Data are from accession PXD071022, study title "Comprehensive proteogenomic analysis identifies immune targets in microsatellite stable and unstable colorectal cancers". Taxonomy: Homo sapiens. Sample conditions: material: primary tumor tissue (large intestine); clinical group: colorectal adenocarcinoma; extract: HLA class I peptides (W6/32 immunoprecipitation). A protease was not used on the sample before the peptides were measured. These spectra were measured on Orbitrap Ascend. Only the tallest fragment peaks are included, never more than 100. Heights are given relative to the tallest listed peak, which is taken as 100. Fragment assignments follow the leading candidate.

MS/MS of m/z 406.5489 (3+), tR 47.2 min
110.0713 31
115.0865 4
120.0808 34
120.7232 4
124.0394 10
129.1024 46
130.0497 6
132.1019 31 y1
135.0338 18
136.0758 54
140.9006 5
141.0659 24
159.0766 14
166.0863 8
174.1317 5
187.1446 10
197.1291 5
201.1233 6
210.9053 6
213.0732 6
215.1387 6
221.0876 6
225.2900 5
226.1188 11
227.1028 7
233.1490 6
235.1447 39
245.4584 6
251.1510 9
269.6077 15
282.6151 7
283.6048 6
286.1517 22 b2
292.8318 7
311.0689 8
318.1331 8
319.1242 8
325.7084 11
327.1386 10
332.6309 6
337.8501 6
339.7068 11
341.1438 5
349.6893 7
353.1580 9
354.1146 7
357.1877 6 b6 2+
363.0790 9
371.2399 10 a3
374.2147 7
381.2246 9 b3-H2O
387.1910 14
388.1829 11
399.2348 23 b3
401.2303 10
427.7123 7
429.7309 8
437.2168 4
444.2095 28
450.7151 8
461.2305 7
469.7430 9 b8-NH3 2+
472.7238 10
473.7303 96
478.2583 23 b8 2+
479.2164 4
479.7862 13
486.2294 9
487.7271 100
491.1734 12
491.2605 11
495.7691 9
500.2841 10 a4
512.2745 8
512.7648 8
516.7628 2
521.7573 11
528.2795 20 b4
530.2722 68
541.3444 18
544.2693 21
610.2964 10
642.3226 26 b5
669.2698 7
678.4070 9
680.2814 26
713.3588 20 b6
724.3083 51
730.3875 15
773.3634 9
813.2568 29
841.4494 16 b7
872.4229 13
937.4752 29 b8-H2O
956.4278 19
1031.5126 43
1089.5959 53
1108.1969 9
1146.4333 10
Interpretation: RELENAKNML
Match probability: 99%
Mods: none | Explained intensity: 16% | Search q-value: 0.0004 | Protein's organism: Homo sapiens | Stretches of unproven order: R1-E2